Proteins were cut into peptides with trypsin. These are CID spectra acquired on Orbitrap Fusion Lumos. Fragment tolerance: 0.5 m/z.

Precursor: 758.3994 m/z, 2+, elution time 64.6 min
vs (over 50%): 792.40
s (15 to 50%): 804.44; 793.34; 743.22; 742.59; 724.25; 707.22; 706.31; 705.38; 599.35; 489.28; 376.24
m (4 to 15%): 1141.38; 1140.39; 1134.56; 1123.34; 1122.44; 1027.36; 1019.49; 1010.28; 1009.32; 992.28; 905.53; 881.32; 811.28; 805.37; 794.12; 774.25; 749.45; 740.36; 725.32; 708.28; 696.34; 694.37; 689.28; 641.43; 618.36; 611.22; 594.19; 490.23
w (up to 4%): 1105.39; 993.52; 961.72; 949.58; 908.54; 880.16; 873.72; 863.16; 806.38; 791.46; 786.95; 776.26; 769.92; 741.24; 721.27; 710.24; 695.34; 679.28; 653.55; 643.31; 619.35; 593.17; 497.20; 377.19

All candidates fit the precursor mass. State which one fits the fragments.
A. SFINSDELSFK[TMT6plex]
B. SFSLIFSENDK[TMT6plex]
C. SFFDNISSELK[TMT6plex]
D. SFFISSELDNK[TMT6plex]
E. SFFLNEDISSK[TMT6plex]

Option C. Matched b and y ions by option: 5 for A, 4 for B, 15 for C, 5 for D and 4 for E.

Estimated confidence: 0.99
Identified fragments: 376.24 -> y1 | 377.19 -> y1 13C | 489.28 -> y2 | 490.23 -> y2 13C | 497.20 -> b4 | 593.17 -> b5-H2O | 594.19 -> b5-NH3 | 611.22 -> b5 | 618.36 -> y3 | 619.35 -> y3 13C | 641.43 -> y9++ | 705.38 -> y4 | 707.22 -> b6-NH3 | 708.28 -> b6-NH3 13C | 724.25 -> b6 | 725.32 -> b6 13C | 792.40 -> y5 | 793.34 -> y5 13C | 811.28 -> b7 | 881.32 -> b8-NH3 | 905.53 -> y6 | 1009.32 -> b9-H2O | 1010.28 -> b9-NH3 | 1019.49 -> y7 | 1027.36 -> b9 | 1122.44 -> b10-H2O | 1123.34 -> b10-NH3 | 1134.56 -> y8 | 1140.39 -> b10 | 1141.38 -> b10 13C